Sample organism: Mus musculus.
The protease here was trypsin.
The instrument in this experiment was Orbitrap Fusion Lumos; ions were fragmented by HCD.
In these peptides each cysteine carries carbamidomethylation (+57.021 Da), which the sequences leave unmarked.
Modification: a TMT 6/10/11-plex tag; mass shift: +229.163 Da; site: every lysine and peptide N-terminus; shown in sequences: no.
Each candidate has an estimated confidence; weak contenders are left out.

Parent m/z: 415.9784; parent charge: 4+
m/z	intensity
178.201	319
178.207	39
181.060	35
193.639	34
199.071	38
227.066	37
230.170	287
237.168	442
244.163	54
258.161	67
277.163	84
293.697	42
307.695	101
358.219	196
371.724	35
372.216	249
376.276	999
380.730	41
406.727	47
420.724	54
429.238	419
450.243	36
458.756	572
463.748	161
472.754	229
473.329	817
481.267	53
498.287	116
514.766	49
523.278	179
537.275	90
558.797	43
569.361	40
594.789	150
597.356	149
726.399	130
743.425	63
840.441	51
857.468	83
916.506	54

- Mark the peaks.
  y(1) at 376.276 | y(2) at 473.329 | y(2)²⁺ at 237.168 | b(1)²⁺ at 193.639 | b(2)²⁺ at 258.161 | b(3)²⁺ at 307.695 | b(4) at 743.425 | b(4)²⁺ at 372.216 | b(5) at 857.468 | b(5)²⁺ at 429.238 | b(6)²⁺ at 472.754 | b(7)²⁺ at 537.275 | b(8)²⁺ at 594.789 | b(2)-NH3 at 498.287 | b(3)-NH3 at 597.356 | b(4)-NH3 at 726.399 | b(5)-NH3 at 840.441 | b(5)-NH3²⁺ at 420.724 | b(6)-H2O²⁺ at 463.748 | tag ion at 230.170

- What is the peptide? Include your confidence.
    REVENSEDPK 99%

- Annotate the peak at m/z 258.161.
  m/z 258.161 corresponds to b(2)²⁺, i.e. the first 2 residues (RE), charge 2+.